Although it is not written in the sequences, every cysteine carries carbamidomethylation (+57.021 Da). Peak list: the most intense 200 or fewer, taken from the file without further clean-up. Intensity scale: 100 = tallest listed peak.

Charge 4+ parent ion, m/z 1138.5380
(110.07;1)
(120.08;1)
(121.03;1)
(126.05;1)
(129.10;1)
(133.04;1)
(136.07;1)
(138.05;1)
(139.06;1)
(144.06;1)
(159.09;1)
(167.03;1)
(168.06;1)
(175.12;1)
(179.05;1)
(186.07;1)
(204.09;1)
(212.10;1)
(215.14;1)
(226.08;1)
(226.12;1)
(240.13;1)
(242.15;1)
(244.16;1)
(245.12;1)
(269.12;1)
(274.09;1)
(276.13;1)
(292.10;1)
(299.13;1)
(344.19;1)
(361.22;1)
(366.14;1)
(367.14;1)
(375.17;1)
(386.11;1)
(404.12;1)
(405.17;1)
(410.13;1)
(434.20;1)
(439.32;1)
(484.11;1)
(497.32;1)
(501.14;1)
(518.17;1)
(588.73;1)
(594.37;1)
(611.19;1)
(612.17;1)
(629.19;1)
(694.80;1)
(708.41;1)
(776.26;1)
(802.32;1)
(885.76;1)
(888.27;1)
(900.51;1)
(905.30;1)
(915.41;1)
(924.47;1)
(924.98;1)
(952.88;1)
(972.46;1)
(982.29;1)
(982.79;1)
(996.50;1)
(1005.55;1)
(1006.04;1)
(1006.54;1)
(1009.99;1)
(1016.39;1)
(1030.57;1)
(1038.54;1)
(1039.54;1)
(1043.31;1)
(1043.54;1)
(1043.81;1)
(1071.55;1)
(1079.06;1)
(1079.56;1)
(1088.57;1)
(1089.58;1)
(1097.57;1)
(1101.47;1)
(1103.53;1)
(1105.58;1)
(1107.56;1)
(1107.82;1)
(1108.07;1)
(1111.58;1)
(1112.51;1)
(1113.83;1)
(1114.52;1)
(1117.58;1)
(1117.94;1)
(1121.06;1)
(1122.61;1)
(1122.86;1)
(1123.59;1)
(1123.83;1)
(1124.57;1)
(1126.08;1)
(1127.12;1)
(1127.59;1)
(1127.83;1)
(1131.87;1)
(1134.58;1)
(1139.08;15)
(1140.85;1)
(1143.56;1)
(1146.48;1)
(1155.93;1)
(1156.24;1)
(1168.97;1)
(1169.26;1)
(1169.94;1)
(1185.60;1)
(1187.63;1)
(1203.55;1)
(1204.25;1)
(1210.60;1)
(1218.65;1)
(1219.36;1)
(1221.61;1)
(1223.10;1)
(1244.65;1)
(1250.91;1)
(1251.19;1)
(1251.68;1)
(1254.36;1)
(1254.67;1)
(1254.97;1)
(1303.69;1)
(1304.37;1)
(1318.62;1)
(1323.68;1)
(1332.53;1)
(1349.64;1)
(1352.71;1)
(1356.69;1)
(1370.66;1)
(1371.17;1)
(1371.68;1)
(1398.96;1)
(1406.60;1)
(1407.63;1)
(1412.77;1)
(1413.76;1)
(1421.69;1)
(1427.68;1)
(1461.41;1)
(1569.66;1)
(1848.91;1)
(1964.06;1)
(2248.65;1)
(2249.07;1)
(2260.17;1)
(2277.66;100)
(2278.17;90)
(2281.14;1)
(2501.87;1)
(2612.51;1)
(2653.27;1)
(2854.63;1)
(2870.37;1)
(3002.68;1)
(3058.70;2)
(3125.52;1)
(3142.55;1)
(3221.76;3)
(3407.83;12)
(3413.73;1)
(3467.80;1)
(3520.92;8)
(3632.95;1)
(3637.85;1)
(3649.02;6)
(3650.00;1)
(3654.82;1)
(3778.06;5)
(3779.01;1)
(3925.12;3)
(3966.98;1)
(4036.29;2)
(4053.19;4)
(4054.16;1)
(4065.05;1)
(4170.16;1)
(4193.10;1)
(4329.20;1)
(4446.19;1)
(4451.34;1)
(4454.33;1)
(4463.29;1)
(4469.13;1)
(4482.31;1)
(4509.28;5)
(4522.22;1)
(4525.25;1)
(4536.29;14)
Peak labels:
175.12 y1 +R
497.32 y4 +PPK
594.37 y5 +P
708.41 y6 +N
924.47 y16(2+)
1221.61 y21(2+)
2653.27 y23 +PN
1370.66 y24(2+) +S
1427.68 y38(3+)
802.32 b7
915.41 b8 +L
1101.47 b10 +GE
1406.60 b13 +FTG
1569.66 b14 +Y
1318.62 y23-17(2+)
694.80 b13-18(2+)
120.08 immonium F
133.04 immonium C(cam)
136.07 immonium Y
159.09 immonium W
1371.17 y24(2+) M+1
1371.68 y24(2+) M+2
Suggested sequence: NRQCGGELGEFTGYIESPNYPGNYPAGVECIWNINPPPKR
Probability correct: 60%
Could also be: -

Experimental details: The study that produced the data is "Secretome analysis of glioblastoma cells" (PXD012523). Sample organism: Homo sapiens. The sample: strain: LN308 glioblastoma cell line; material: conditioned medium (secretome); medium: serum-free DMEM; extract: ethanol-precipitated proteins, tryptic digest. The digestion used trypsin. Instrument = Q Exactive.